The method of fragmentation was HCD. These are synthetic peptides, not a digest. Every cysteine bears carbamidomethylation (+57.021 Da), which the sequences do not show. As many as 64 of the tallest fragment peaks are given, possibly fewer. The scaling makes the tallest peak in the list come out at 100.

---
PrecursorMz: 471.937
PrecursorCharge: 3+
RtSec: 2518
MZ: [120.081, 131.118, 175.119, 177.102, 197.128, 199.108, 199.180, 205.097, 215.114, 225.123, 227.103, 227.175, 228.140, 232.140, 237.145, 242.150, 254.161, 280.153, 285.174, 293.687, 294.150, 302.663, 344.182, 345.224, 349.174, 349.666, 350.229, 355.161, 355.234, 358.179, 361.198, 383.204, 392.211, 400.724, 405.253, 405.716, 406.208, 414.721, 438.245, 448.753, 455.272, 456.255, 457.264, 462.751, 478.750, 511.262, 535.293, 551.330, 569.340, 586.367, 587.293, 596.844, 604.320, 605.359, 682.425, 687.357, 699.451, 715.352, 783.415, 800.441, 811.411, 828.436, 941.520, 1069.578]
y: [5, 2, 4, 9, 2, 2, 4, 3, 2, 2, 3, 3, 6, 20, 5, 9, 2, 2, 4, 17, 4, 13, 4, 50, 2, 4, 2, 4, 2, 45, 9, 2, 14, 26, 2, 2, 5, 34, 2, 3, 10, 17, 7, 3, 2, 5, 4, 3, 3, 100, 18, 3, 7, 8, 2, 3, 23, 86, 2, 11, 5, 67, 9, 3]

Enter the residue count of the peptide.
12 residues.

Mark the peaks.
175.119 y1; 232.140 y2; 345.224 y3; 237.145 y4 2+; 586.367 y5; 293.687 y5 2+; 699.451 y6; 350.229 y6 2+; 605.359 y10 2+; 205.097 b2; 361.198 b3; 587.293 b5; 294.150 b5 2+; 715.352 b6; 358.179 b6 2+; 828.436 b7; 414.721 b7 2+; 941.520 b8; 1069.578 b9; 535.293 b9 2+; 215.114 y2-NH3; 455.272 y4-H2O; 456.255 y4-NH3; 569.340 y5-NH3; 285.174 y5-NH3 2+; 682.425 y6-NH3; 596.844 y10-NH3 2+; 349.174 b6-H2O 2+; 349.666 b6-NH3 2+; 811.411 b7-NH3; 405.716 b7-H2O 2+; 406.208 b7-NH3 2+; 462.751 b8-NH3 2+; 177.102 a2; 687.357 a6; 800.441 a7; 199.108 int. PE-CO; 199.180 int. IL-CO; 227.103 int. PE; 227.175 int. IL; 242.150 int. QI; 254.161 int. RP; 355.161 int. PEQ; 355.234 int. QIL; 383.204 int. RPE; 511.262 int. RPEQ; 120.081 imm F

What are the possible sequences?
GFRPEQILQLGR (prob. 0.99)

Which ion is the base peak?
m/z 586.367 = y5; the last 5 residues (LQLGR), charge 1+.